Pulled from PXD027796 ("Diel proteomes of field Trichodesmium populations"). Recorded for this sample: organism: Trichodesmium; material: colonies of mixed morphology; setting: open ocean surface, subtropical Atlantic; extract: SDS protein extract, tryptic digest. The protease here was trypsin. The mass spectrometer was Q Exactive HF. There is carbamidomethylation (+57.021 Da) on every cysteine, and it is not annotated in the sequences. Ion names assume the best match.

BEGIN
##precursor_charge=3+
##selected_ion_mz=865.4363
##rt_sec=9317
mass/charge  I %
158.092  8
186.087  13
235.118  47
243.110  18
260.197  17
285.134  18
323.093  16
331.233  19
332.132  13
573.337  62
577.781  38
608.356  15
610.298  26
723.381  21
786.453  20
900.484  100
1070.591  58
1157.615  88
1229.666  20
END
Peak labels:
ion	m/z
y8+	900.484
y11+	1157.615
y5+	573.337
y10+	1070.591
PH internal	235.118
b5+	610.298
b6+	723.381
y7+	786.453
y3+	331.233
NQ internal	243.110
HF internal	285.134
y2+	260.197
PHFLL internal	608.356
NA internal	186.087
b3-H2O+	332.132
NA-CO internal	158.092
Proposed sequence: DPHFLLTNADGNAASGINNVNQALK [strong, 90%]
Theoretical neutral mass: 2593.2885 Da; Mass error: -0.5 ppm; Explained intensity: 88%; Bond coverage: 9 of 24; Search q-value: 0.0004; Neutral mass: 2593.287 Da; Order taken from the database: D1-L5, T7-A14, G16-I17, N19-V20, N21-Q22, L24-K25